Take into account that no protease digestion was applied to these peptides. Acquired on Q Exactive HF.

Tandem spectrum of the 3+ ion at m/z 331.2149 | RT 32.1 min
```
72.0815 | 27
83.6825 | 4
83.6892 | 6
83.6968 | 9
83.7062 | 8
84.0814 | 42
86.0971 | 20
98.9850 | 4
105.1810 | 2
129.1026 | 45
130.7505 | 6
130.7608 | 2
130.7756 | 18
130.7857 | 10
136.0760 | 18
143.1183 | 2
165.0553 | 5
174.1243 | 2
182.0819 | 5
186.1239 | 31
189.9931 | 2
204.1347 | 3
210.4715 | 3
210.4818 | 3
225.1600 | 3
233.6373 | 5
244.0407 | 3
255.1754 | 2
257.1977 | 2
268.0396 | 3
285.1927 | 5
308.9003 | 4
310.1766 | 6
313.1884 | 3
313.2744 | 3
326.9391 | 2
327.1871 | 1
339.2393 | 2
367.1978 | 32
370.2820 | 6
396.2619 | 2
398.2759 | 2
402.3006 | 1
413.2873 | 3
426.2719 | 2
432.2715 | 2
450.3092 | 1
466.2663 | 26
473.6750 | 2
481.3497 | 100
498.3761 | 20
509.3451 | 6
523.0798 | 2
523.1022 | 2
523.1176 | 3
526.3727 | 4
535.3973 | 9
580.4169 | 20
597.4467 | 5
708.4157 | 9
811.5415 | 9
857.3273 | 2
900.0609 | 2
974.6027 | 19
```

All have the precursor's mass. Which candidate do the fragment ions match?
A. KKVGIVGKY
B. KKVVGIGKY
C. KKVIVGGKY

A, namely KKVGIVGKY. Matched fragment ions of the b and y series: 10 for A, 6 for B and 6 for C.

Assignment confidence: 0.99
Identified fragments: V immonium = 72.0815; K-NH3 immonium = 84.0814; L/I immonium = 86.0971; b2++ = 129.1026; Y immonium = 136.0760; y1 = 182.0819; y4++ = 233.6373; b5-NH3++ = 255.1754; b2 = 257.1977; int KVG = 285.1927; y2 = 310.1766; b3-NH3 = 339.2393; y3 = 367.1978; b4-NH3 = 396.2619; int KVGI = 398.2759; b4 = 413.2873; y8++ = 432.2715; y4 = 466.2663; a5 = 498.3761; b5-NH3 = 509.3451; b5 = 526.3727